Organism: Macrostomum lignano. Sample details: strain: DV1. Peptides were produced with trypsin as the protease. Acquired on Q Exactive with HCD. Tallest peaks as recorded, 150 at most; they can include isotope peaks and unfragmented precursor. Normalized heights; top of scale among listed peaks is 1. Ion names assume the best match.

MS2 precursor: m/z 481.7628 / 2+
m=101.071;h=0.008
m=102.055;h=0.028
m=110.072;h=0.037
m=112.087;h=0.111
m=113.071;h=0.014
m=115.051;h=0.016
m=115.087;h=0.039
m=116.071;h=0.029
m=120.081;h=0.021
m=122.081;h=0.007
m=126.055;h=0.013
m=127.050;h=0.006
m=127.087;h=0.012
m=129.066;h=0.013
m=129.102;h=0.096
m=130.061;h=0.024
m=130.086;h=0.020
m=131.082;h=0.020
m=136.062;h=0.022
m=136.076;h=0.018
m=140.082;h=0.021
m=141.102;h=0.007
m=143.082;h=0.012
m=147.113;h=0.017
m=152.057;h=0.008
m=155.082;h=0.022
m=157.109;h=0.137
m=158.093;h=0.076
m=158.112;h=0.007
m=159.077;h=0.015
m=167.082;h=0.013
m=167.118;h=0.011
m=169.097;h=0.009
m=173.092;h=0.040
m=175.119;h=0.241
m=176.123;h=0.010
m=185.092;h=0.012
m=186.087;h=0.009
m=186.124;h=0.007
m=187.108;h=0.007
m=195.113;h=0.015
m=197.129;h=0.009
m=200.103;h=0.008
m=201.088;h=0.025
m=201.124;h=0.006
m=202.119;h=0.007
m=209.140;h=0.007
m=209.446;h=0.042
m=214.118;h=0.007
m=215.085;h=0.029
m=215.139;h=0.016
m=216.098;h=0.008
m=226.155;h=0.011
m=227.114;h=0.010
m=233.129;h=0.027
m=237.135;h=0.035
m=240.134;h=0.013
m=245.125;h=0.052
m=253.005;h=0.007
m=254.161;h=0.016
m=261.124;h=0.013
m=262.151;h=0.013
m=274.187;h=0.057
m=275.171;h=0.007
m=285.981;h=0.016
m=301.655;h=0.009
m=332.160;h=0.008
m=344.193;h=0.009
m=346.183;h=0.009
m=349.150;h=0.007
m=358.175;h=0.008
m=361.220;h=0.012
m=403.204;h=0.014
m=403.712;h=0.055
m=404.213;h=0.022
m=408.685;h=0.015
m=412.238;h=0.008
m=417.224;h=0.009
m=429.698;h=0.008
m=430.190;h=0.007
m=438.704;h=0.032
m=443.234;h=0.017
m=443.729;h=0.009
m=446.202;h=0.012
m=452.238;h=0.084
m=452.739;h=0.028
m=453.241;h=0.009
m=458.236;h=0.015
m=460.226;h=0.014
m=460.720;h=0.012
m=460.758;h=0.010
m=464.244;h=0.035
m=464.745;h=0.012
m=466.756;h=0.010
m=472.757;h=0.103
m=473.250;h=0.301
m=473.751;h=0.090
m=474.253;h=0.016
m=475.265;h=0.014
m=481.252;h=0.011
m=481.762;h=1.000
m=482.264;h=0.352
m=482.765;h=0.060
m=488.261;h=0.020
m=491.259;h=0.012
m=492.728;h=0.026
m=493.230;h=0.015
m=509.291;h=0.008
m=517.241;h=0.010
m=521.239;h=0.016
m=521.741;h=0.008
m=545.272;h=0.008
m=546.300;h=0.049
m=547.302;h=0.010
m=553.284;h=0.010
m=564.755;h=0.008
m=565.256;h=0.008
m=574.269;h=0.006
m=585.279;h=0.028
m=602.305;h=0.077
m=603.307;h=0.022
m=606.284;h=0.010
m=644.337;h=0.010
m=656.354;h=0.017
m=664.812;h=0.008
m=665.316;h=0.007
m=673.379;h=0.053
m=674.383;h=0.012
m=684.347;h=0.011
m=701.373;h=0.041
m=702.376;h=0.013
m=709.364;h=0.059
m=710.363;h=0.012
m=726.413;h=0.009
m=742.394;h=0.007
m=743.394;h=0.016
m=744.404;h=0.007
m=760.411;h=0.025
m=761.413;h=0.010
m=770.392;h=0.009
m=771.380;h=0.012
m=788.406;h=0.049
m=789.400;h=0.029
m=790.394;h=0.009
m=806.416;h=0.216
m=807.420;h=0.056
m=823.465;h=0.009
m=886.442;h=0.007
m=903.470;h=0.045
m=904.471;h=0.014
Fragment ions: 175.12 y1, 262.15 y2, 361.22 y3, 475.27 y4, 546.30 y5, 709.36 y6, 806.42 y7, 403.71 y7(2+), 254.16 b2, 417.22 b3, 488.26 b4, 602.31 b5, 301.66 b5(2+), 701.37 b6, 788.41 b7, 157.11 y1-H2O, 158.09 y1-NH3, 245.13 y2-NH3, 344.19 y3-NH3, 458.24 y4-NH3, 346.18 y6-H2O(2+), 237.14 b2-NH3, 585.28 b5-NH3, 684.35 b6-NH3, 770.39 b7-H2O, 771.38 b7-NH3, 673.38 a6, 760.41 a7, 472.76 prec-H2O(2+), 473.25 prec-NH3(2+), 481.76 prec(2+), 169.10 int(VS-H2O), 186.09 int(AN), 186.12 int(NV-CO), 187.11 int(VS), 214.12 int(NV), 233.13 int(PY-CO), 261.12 int(PY), 332.16 int(PYA), 349.15 int(YAN), 446.20 int(PYAN), 545.27 int(PYANV), 112.09 imm R-NH3, 136.08 imm Y, 158.11 y1-H2O M+1, 176.12 y1 M+1, 404.21 y7(2+) M+1, 473.75 prec-NH3(2+) M+1, 474.25 prec-NH3(2+) M+2, 482.26 prec(2+) M+1, 482.77 prec(2+) M+2, 547.30 y5 M+1, 603.31 b5 M+1, 674.38 a6 M+1, 702.38 b6 M+1, 710.36 y6 M+1, 761.41 a7 M+1, 807.42 y7 M+1
Candidate: RPYANVSR, 99%
Calculated mass: 961.5094 Da | Mass error: +1.7 ppm | Backbone bonds with an ion: 7 of 7 | Precursor neutral mass: 961.511 Da | Stretches of unproven order: none